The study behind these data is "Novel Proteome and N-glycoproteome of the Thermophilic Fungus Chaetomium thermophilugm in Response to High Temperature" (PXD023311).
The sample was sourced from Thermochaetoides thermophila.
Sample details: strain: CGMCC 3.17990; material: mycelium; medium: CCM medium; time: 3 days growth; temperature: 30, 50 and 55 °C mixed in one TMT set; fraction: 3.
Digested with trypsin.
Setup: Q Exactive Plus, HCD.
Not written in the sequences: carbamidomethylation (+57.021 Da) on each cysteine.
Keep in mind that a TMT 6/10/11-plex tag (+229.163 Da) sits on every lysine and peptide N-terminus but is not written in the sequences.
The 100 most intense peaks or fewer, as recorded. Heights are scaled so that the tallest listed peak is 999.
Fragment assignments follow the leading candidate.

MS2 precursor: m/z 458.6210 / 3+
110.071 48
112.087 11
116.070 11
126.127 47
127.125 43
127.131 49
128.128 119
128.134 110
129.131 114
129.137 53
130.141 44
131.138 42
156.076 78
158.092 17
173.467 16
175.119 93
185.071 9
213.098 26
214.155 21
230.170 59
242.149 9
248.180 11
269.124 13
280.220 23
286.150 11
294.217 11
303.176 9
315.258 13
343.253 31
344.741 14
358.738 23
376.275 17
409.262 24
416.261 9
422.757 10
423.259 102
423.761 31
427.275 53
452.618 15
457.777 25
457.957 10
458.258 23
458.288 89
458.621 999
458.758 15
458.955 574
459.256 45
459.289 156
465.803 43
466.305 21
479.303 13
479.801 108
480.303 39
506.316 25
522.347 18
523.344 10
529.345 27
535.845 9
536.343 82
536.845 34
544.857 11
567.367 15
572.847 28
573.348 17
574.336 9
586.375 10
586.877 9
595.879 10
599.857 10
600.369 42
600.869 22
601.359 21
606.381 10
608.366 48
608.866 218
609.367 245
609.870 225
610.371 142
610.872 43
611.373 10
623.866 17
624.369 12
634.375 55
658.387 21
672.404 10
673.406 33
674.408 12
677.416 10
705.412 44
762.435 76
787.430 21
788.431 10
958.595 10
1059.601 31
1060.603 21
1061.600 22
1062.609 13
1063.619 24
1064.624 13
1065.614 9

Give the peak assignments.
imm R-NH3 at 112.087, tag reporter at 126.127, tag reporter at 127.125, tag reporter at 127.131, tag reporter at 128.128, tag reporter at 128.134, tag reporter at 129.131, tag reporter at 129.137, tag reporter at 130.141, tag reporter at 131.138, y1-NH3 at 158.092, y1 at 175.119, cleaved tag at 230.170, y2-NH3 at 286.150, b1^2+ at 294.217, y2 at 303.176, b2^2+ at 358.738, y3 at 416.261, b3^2+ at 423.259, b3^2+ isotope at 423.761, parent-H2O^3+ at 452.618, parent^3+ at 458.621, parent^3+ isotope at 458.955, parent^3+ 2nd isotope at 459.289, b4^2+ at 479.801, b4^2+ isotope at 480.303, y4 at 529.345, b5^2+ at 536.343, b5^2+ isotope at 536.845, b6^2+ at 600.369, b6^2+ isotope at 600.869, y5 at 658.387, y6 at 787.430, y6 isotope at 788.431, b4 at 958.595

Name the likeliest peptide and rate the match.
KEEIIQR
Probability correct: 99%

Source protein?
Tyrosine specific protein phosphatases domain-containing protein (CTHT_0011380, G0S0V5, Chaetomium thermophilum), residues 231 to 237.

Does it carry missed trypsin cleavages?
1 in total, after K1.